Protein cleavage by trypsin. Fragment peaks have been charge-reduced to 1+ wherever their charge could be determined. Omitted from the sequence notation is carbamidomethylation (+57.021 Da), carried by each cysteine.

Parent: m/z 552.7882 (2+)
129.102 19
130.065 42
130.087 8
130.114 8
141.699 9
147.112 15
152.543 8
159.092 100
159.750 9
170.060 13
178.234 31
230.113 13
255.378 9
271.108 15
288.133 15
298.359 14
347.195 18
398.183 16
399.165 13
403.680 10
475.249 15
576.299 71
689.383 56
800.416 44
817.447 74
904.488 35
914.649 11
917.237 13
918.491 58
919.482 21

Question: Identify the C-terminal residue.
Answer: Lysine [K].

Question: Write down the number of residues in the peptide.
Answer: Residue count: 9.

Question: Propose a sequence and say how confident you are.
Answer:
#1 WTQITQAEK, probability 99%

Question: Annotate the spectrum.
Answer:
147.112,y1
347.195,y3
475.249,y4
576.299,y5
689.383,y6
817.447,y7
918.491,y8
288.133,b2
129.102,y1-H2O
130.087,y1-NH3
800.416,y7-NH3
398.183,b3-H2O
399.165,b3-NH3
230.113,internal TQ
159.092,imm(W)

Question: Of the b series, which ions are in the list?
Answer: b2.

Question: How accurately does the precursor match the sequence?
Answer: Error in ppm: +0.7 (calculated m/z 552.7878).